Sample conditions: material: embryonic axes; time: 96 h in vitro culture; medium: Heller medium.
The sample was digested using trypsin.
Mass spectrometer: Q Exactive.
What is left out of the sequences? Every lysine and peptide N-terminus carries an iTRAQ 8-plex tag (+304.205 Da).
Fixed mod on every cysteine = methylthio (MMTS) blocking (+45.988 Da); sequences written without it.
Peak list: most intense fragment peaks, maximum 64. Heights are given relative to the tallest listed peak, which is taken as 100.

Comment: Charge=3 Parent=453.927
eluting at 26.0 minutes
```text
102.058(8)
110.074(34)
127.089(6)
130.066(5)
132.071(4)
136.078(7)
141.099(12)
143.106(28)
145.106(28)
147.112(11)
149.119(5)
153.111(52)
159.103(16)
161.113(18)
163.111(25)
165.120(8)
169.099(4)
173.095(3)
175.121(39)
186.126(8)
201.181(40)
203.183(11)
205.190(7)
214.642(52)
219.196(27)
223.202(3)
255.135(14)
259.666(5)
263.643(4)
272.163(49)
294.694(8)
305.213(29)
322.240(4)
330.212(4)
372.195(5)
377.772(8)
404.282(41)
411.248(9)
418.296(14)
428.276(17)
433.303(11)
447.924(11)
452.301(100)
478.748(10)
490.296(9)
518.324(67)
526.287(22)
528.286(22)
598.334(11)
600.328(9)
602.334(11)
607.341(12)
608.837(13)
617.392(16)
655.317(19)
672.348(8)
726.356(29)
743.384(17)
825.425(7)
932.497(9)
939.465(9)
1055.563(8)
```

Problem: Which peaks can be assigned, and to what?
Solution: {"175.121": "y1", "214.642": "y3(2+)", "263.643": "y4-NH3(2+)", "305.213": "tag ion", "372.195": "y6(2+)", "404.282": "b1", "411.248": "y3-NH3", "428.276": "y3", "447.924": "precursor-H2O(3+)", "478.748": "y8(2+)", "518.324": "b2", "617.392": "b3", "655.317": "y5-NH3", "672.348": "y5", "726.356": "y6-NH3", "743.384": "y6", "825.425": "y7-NH3", "932.497": "b6", "939.465": "y8-NH3"}

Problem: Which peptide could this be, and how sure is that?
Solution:
- VNVAEDRPR	very strong, 98%

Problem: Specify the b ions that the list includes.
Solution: b1, b2, b3 and b6.

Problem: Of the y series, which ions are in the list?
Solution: y1, y3, y5, y6 and y8.

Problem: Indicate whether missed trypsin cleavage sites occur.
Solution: No site was missed.